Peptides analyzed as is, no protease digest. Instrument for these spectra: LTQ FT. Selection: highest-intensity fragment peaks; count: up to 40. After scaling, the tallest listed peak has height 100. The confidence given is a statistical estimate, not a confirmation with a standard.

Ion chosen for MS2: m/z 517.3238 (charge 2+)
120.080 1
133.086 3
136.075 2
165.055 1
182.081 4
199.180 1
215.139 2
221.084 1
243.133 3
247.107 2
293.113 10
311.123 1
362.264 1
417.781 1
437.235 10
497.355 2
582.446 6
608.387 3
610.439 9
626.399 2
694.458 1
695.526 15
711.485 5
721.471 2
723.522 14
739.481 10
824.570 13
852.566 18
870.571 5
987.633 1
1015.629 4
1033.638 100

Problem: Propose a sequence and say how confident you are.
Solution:
1. RVKLILEY (prob. 0.99)

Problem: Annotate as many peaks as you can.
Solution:
- p, 1033.638
- b7, 852.566
- a6, 695.526
- b6, 723.522
- a7, 824.570
- y2-H2O, 293.113
- b5, 610.439
- a5, 582.446
- y1, 182.081
- b4, 497.355
- imm. Y, 136.075
- y2, 311.123
- b7-H2O²⁺, 417.781
- b6²⁺, 362.264

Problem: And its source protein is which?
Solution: COP9 signalosome complex subunit 6 (COPS6, Q7L5N1), residues 234 to 241.